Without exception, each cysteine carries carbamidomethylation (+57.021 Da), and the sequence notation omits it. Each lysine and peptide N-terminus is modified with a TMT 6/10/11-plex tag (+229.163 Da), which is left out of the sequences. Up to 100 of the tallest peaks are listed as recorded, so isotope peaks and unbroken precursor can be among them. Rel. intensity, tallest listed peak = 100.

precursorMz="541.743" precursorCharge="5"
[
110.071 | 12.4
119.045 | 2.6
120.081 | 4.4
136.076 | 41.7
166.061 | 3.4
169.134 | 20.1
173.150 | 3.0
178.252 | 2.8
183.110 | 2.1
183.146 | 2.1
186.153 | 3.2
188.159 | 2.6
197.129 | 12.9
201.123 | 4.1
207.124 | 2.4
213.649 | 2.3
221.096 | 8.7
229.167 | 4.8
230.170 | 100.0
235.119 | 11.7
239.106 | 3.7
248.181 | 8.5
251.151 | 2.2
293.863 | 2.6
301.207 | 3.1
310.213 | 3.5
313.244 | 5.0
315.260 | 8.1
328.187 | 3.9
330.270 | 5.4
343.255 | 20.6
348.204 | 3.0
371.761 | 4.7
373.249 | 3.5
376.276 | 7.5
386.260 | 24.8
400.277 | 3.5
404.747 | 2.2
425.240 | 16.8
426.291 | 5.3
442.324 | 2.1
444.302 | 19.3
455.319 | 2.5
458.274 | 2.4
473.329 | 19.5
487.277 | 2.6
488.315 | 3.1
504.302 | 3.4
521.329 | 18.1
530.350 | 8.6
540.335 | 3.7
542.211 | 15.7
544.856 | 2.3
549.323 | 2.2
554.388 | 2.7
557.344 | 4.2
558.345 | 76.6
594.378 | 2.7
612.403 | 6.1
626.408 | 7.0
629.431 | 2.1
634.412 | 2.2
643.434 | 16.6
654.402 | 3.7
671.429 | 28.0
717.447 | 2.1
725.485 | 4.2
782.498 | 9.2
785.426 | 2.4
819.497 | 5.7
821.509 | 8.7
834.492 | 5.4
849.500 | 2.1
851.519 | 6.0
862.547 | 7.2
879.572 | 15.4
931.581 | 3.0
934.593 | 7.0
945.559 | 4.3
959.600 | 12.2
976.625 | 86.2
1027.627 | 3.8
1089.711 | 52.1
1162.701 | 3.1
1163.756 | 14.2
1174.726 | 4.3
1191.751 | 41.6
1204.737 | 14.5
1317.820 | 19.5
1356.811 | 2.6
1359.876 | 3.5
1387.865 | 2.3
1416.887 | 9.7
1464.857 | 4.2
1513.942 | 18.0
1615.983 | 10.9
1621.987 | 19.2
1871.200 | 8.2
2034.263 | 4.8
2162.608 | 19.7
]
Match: LTNIYKPVLDIPHLRPK
Confidence: confident
Formula: C119[13C]12H217N28[15N]3O29
Cleavages seen: 16 of 16
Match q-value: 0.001
From protein: Ral GTPase-activating protein subunit alpha-2 (RALGAPA2, Q2PPJ7)
Location: 260-276
Observed mass: 2703.679 Da
Residues whose order the peaks leave open: none
Assigned peaks:
110.071,immonium H
136.076,immonium Y
169.134,PV-CO internal
197.129,PV internal
207.124,PH-CO internal
230.170,tag ion
235.119,PH internal
251.151,HL internal
293.863,y5+++
310.213,PVL internal
315.260,a1
328.187,VLD internal
343.255,b1
348.204,IPH internal
371.761,y4++
376.276,y1
425.240,PVLD internal
426.291,b2-H2O
444.302,b2
455.319,y2-H2O
473.329,y2
504.302,PHLR internal
521.329,YK internal
530.350,a3
554.388,KPV internal
558.345,b3
612.403,y3-NH3
629.431,y3
634.412,IYK internal
643.434,a4
654.402,b4-NH3
671.429,b4
717.447,YKPV internal
725.485,y4-NH3
834.492,b5
862.547,y5-NH3
879.572,y5
959.600,y6-NH3
976.625,y6
1089.711,y7
1163.756,a6
1174.726,b6-NH3
1191.751,b6
1204.737,y8
1317.820,y9
1359.876,a8
1387.865,b8
1416.887,y10
1513.942,y11
1615.983,b10
1871.200,y12
2034.263,y13

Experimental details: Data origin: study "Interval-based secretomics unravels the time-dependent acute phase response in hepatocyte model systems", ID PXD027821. organism=Homo sapiens. Recorded for this sample: material: secretome (cell culture supernatant). Proteolysis: trypsin. These spectra were measured on Q Exactive.